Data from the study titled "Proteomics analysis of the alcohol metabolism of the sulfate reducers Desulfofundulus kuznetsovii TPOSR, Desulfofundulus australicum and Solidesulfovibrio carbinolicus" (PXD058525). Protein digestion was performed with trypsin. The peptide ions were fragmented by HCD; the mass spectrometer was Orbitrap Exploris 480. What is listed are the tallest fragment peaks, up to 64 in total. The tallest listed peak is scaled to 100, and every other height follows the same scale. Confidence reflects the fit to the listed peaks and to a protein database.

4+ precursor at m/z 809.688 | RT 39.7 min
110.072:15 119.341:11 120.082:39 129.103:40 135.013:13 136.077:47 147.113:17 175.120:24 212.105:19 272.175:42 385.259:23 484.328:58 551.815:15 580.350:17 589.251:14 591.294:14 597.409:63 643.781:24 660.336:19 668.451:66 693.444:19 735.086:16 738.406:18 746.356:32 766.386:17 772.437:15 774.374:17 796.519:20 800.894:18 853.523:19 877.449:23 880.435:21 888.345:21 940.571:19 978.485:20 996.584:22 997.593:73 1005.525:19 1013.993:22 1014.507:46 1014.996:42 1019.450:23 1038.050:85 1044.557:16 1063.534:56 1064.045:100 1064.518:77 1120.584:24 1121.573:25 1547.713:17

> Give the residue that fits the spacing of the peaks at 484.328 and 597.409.
The gap equals 113.081 and corresponds to leucine or isoleucine (L/I), which has a residue mass of 113.084.

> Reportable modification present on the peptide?
No, nothing to report.

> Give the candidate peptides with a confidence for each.
#1 EMGRDPSDGPMLFLKPPSAVIGSGQAIVLPR (confidence 0.99)

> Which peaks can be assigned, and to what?
997.59 → y10
668.45 → y6
597.41 → y5
484.33 → y4
1063.53 → b20++
272.18 → y2
120.08 → imm(F)
175.12 → y1
643.78 → b12++
385.26 → y3
1013.99 → b19++
880.44 → b26+++
888.35 → b8
978.49 → b18++
796.52 → y7
853.52 → y8
940.57 → y9
772.44 → y16-H2O++
589.25 → b5
591.29 → b16+++

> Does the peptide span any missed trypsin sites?
The missed-cleavage count is 1, with no cut after R4.

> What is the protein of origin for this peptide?
Fumarylacetoacetase-like C-terminal domain-containing protein (C3Y92_03675, A0A4P6HKI5, Solidesulfovibrio carbinolicus), residues 66 to 96.

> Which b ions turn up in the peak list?
b5, b8, b12, b16, b18, b19, b20 and b26.